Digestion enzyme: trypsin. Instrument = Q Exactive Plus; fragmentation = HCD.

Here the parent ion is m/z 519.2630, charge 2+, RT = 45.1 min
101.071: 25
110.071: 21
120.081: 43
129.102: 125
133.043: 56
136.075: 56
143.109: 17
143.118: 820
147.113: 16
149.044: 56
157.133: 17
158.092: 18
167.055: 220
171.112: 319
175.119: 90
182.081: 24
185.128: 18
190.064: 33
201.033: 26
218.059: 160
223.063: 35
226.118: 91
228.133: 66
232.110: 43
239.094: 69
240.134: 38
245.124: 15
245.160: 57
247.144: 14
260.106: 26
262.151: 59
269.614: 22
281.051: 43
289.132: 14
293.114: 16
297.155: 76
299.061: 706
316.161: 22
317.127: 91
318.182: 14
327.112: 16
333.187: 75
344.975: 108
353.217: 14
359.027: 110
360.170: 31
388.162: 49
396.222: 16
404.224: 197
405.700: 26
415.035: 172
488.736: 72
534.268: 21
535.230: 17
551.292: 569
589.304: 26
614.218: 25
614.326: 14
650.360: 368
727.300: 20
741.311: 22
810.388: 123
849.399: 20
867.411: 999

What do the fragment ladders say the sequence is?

Charge 2+ and m/z 519.2630 put the neutral mass of the precursor at 1036.511 Da.

The y-ion series, read from the C-terminus, with a start of 19.018 (water plus a proton):
y1 175.119: +156.101 = R
y2 262.151: +87.032 = S
y3 333.187: +71.036 = A
y4 404.224: +71.037 = A
y5 551.292: +147.068 = F
y6 650.360: +99.068 = V
y7 810.388: +160.028 = C(+57.02)
y8 867.411: +57.023 = G
Delta (MH+ - last y): 170.11 = a gap consistent with A + V, or G + L/I

b series, read from the N-terminus, beginning at a proton (1.007):
b2 171.112: +170.105 = a gap consistent with A + V, or G + L/I
b3 228.133: +57.021 = G
b4 388.162: +160.029 = C(+57.02)

These singly charged ions give only part of the sequence: (170.105 Da)GC(cam)VFAASR.

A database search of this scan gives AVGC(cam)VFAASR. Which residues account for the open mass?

Gap 170.105 -> AV (170.106)
Calculated mass 1036.512 Da; observed 1036.511 Da.

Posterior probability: 99%
Fragment annotation: 120.081 -> F immonium | 133.043 -> C(cam) immonium | 143.118 -> a2 | 158.092 -> y1-NH3 | 171.112 -> b2 | 175.119 -> y1 | 190.064 -> GC(cam)-CO internal | 218.059 -> GC(cam) internal | 228.133 -> b3 | 232.110 -> C(cam)V-CO internal | 245.124 -> y2-NH3 | 247.144 -> VF internal | 260.106 -> C(cam)V internal | 262.151 -> y2 | 316.161 -> y3-NH3 | 317.127 -> VGC(cam) internal | 318.182 -> VFA internal | 333.187 -> y3 | 360.170 -> a4 | 388.162 -> b4 | 404.224 -> y4 | 405.700 -> y7++ | 534.268 -> y5-NH3 | 551.292 -> y5 | 650.360 -> y6 | 810.388 -> y7 | 849.399 -> y8-H2O | 867.411 -> y8